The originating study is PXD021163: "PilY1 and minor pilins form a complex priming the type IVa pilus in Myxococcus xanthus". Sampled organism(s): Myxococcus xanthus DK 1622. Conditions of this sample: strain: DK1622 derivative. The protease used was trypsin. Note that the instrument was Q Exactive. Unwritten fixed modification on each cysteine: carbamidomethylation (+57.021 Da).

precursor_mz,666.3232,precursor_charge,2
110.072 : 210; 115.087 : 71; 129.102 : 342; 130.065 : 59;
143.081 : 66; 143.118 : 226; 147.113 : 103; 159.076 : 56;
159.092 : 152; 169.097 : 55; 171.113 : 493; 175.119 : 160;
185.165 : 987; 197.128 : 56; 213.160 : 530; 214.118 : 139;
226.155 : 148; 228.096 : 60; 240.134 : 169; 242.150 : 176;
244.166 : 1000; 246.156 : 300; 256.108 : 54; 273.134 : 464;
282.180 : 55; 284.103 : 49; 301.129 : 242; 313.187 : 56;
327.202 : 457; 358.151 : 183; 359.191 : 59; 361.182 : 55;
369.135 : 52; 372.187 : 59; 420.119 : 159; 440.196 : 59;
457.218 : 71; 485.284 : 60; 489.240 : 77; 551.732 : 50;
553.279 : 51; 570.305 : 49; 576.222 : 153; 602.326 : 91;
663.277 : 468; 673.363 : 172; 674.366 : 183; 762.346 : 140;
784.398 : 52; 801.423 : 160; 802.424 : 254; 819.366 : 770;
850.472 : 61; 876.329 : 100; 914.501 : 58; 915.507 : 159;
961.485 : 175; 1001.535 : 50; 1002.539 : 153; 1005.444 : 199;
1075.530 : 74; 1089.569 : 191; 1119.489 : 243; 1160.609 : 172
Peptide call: LVNWGVSGCDPK (99%)
Chemical formula: C58H90N16O18S | Matched intensity: 58% | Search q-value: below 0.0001 | From protein: Beta-ketothiolase (bktB, Q1D003) | Residues: 281-292 | Protein's organism: Myxococcus xanthus | Observed mass: 1330.632 Da | Order not fixed by the main ion series: L1-V2, S7-C9
Annotation: 129.102 y1-H2O | 147.113 y1 | 159.092 imm W | 185.165 a2 | 213.160 b2 | 214.118 internal VN | 226.155 y2-H2O | 244.166 y2 | 273.134 internal NW-CO | 301.129 internal NW | 327.202 b3 | 358.151 internal NWG | 359.191 y3 | 420.119 internal SGCD | 457.218 internal VNWG | 551.732 y10-NH3 2+ | 553.279 b5-NH3 | 570.305 b5 | 663.277 y6 | 762.346 y7 | 819.366 y8 | 1005.444 y9 | 1119.489 y10
Further peaks fit a co-eluting peptide: VAASSLQALQDAR (2+, m/z 665.36): 171.113 b2 | 175.119 y1 | 242.150 b3 | 246.156 y2 | 361.182 y3 | 489.240 y4 | 602.326 y5 | 673.363 y6 | 801.423 y7 | 914.501 y8 | 1001.535 y9